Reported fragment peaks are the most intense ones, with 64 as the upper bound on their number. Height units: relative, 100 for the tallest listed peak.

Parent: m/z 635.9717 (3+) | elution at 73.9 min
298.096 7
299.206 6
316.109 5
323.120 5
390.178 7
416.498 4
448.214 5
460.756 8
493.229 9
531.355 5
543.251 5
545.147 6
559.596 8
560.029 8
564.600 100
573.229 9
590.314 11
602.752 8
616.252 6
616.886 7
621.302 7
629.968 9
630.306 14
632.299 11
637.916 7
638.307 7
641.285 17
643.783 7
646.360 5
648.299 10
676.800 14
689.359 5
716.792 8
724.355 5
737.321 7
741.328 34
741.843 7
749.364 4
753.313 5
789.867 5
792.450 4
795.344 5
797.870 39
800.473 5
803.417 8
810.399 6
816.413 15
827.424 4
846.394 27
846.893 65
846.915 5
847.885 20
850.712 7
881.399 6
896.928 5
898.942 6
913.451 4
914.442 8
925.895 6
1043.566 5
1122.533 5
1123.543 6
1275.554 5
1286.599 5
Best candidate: LTPLEAC[Carbamidomethyl]AHSFFDELR
P(correct): 90%
Close rivals: none
Chemical formula: C85H128N22O26S | Theoretical neutral mass: 1904.9091 Da | Mass error: -8.3 ppm | Bond coverage: 7 of 15 | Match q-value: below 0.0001 | From protein: Glycogen synthase kinase-3 beta (GSK3B, P49841) | Protein positions: 329-344 | Taxon: Homo sapiens | Observed mass: 1904.893 Da
Fragment assignments: y7 = 913.451, y10++ = 641.285, y11++ = 676.800, y12++ = 741.328, y13++ = 797.870, y14++ = 846.394, y14+++ = 564.600, y15++ = 896.928, y7-H2O++ = 448.214, precursor-H2O+++ = 629.968, precursor-NH3+++ = 630.306

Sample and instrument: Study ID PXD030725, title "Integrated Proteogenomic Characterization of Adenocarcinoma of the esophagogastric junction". Material from Homo sapiens was analysed. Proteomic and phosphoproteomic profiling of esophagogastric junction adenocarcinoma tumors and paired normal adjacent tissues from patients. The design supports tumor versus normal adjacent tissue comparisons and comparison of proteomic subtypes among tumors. Experimental condition: material: esophagogastric junction tissue. Proteolysis was carried out with trypsin. The instrument used was autoflex.